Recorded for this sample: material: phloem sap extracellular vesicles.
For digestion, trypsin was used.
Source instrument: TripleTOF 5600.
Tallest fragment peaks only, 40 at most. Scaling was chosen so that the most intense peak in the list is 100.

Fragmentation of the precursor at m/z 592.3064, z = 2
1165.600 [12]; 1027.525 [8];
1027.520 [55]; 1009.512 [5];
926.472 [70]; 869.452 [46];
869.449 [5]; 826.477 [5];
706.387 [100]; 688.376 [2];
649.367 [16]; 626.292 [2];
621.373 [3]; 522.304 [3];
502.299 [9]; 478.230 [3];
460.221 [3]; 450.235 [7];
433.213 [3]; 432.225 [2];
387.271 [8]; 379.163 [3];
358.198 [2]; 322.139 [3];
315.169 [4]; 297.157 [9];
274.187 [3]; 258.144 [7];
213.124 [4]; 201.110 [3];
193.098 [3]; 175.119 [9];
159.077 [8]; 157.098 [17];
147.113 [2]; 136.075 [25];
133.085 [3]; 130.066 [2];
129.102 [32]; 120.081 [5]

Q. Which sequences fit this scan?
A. GVTGYGFDLVR
Match confidence: 0.99
Not ruled out: none found

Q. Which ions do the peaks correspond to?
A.
120.08  immonium F
129.10  a2
136.08  immonium Y
157.10  b2
159.08  int. TG
175.12  y1
258.14  b3
274.19  y2
297.16  b4-H2O
315.17  b4
322.14  int. TGY
379.16  int. TGYG
387.27  y3
450.24  a5
460.22  b5-H2O
478.23  b5
502.30  y4
649.37  y5
688.38  y6-H2O
706.39  y6
869.45  y7
926.47  y8
1027.52  y9

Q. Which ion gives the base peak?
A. m/z 706.387 is assigned as y6, that is, the last 6 residues (GFDLVR), charge 1+.

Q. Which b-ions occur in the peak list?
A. b2, b3, b4 and b5.